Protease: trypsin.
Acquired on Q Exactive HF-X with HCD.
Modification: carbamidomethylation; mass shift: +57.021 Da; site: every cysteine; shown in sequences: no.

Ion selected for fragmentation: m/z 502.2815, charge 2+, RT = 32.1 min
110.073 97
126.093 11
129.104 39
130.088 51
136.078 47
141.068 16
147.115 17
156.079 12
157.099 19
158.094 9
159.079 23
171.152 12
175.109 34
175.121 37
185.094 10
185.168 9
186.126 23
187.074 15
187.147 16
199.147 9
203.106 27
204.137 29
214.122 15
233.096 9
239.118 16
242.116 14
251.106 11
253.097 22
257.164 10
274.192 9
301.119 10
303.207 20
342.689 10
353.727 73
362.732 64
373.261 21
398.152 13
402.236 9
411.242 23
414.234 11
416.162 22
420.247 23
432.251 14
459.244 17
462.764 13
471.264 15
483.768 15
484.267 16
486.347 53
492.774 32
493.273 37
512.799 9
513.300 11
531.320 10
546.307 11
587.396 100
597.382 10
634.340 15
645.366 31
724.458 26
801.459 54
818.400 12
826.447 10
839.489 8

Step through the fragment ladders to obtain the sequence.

The precursor sits at m/z 502.2815 with charge 2+, so the neutral mass is 1002.548 Da.

We read the y series from the C-terminus, starting from water plus a proton (19.018):
y1 147.115: +128.097 = K
y2 204.137: +57.022 = G
y3 303.207: +99.070 = V
y4 432.251: +129.044 = E
y5 531.320: +99.069 = V
y6 645.366: +114.046 = N
y? 801.459: +156.093 = tentatively R, or G + V, order unknown
Last y ion to MH+: 202.10 = tentatively A + M, or T + T, order unknown

From these steps alone: [gap 202.10][gap 156.093]NVEVGK.

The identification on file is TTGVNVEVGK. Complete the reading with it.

Gap 202.10 -> TT (202.095)
Gap 156.093 -> GV (156.090)
The peptide's calculated mass is 1002.535 Da.

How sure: 99%
Peak identities: 129.10 y1-H2O, 130.09 y1-NH3, 147.12 y1, 175.11 a2, 185.09 b2-H2O, 186.13 y2-H2O, 203.11 b2, 204.14 y2, 242.12 b3-H2O, 303.21 y3, 432.25 y4, 493.27 p-H2O 2+, 531.32 y5, 645.37 y6, 801.46 y8